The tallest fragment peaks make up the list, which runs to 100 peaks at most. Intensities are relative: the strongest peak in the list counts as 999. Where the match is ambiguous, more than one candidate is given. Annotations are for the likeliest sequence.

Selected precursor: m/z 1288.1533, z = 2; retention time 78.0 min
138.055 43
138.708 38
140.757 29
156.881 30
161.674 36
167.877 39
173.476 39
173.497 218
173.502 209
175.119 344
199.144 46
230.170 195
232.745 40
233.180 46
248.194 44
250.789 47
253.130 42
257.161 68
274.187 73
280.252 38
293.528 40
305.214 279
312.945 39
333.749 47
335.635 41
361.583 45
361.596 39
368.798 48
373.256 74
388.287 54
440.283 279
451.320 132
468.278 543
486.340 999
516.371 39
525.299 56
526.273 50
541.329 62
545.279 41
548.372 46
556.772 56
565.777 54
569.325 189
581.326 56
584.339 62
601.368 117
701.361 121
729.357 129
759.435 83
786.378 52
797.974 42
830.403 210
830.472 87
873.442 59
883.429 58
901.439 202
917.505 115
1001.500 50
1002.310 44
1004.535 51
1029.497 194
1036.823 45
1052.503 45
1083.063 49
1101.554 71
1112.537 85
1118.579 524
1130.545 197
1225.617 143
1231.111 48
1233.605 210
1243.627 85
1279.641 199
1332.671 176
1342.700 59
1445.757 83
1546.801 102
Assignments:
* 486.340 = y4
* 468.278 = b1
* 1118.579 = y11
* 175.119 = y1
* 305.214 = cleaved tag
* 440.283 = a1
* 1233.605 = y12
* 830.403 = b4
* 901.439 = b5
* 1279.641 = p-NH3^2
* 1130.545 = b7
* 1029.497 = b6
* 569.325 = b2
* 1332.671 = y13
* 1225.617 = b8-H2O
* 729.357 = b3
* 701.361 = a3
* 601.368 = y5
* 917.505 = y9
* 1546.801 = y15
* 830.472 = y8
* 1243.627 = b8
* 1112.537 = b7-H2O
* 1445.757 = y14
* 759.435 = y7
* 373.256 = y3
* 274.187 = y2
* 1101.554 = y11-NH3
* 257.161 = y2-NH3
* 541.329 = a2
* 584.339 = y5-NH3
* 873.442 = a5
* 1342.700 = b9
* 883.429 = b5-H2O
* 1004.535 = y10
* 1001.500 = a6
* 199.144 = internal-VV
Candidate sequences:
1) [TMTpro]-YTC[Carbamidomethyl]TAQTIVDNSSASADLVVR | very strong, 99%
Monoisotopic mass: 2574.2920 Da
Mass error: +0.0 ppm
Explained intensity: 73%
From protein: Contactin-1 (Cntn1, Q63198)
Position in protein: 583-603

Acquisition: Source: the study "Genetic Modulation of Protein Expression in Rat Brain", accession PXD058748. The origin of the sample is Rattus norvegicus. Experimental condition: material: whole brain. The peptides result from digestion with trypsin. The fragmentation method was HCD, and the measurements were made on Orbitrap Fusion.